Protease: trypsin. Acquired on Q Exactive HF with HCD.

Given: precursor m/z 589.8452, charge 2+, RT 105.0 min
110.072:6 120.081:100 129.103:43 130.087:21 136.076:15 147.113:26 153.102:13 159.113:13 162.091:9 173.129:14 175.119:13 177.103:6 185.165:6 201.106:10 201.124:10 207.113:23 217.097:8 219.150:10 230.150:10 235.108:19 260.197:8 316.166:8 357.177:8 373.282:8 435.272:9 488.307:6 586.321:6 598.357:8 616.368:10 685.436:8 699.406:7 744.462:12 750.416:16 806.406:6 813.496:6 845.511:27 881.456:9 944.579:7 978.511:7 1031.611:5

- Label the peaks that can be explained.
  147.11	y1
260.20	y2
373.28	y3
488.31	y4
616.37	y5
744.46	y6
845.51	y7
944.58	y8
1031.61	y9
235.11	b2
806.41	b7
129.10	y1-18
130.09	y1-17
598.36	y5-18
217.10	b2-18
316.17	b3-18
207.11	a2
173.13	int. VT-28
201.12	int. VT
230.15	int. TK
357.18	int. QDL
120.08	immonium F

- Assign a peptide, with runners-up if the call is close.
  FSVTKQDLLK (secure, 99%)

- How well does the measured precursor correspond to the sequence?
  The expected m/z is 589.8426, making the error +4.4 ppm.

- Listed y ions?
  y1, y2, y3, y4, y5, y6, y7, y8 and y9.

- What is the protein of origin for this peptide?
  SEC14-like 3 (S. cerevisiae) (Sec14l3, Q5SQ27), residues 113 to 122.